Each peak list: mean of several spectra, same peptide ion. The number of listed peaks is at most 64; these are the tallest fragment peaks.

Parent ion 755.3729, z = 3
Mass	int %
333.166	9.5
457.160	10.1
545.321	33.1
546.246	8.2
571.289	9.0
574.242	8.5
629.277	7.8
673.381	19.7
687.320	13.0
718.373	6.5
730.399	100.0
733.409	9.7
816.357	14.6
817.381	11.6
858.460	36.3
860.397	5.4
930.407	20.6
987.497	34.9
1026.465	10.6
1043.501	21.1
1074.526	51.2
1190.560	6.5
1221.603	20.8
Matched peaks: y3 (333.166), y5 (545.321), y6 (673.381), y7 (730.399), y8 (858.460), y9 (987.497), y10 (1074.526), y11 (1221.603), b6 (574.242), b7 (687.320), b8 (816.357), b9 (930.407), b10 (1043.501), b11 (1190.560), b10-NH3 (1026.465), a6 (546.246)
Interpretation: GVDNSTLENLFSEQGQVLDAK (confidence 99%)
Share of listed intensity explained: 87%
Order taken from the database: G1-T6, V17-L18, D19-K21

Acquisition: The sample comes from Zea mays. Fragmentation by CID.